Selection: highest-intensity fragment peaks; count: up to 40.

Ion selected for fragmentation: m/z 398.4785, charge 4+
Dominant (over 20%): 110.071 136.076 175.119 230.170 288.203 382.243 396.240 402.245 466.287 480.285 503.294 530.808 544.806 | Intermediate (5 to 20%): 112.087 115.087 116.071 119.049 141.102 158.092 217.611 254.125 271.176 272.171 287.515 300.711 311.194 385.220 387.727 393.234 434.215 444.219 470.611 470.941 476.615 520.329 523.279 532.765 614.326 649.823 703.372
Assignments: 175.119 -> y1 +R, 288.203 -> y2 +L, 402.245 -> y3 +N, 503.294 -> y4 +T, 703.372 -> y6 +AE, 476.615 -> y10(3+), 434.215 -> b3 +YNR, 217.611 -> b3(2+), 396.240 -> b4(2+) +K[+229.1629], 480.285 -> b6(2+) +PA, 544.806 -> b7(2+) +E, 158.092 -> y1-NH3, 271.176 -> y2-NH3, 385.220 -> y3-NH3, 614.326 -> y5-H2O, 387.727 -> b4-NH3(2+), 112.087 -> imm(R-NH3), 136.076 -> imm(Y), 230.170 -> tag ion
ID: YNRK[+229.1629]PAETNLR - 99%
Mods: a TMT 6/10/11-plex tag on K4
Error: +0.5 ppm
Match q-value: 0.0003
Measured neutral mass: 1589.885 Da
Residues the ladder does not order: N2-R3

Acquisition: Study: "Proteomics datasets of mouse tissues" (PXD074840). The sample was taken from Mus musculus. Experimental condition: strain: C57BL/6N; sex: male and female mixed in TMT set. Protease for the digest: trypsin. Instrument = Orbitrap Exploris 240; fragmentation = HCD.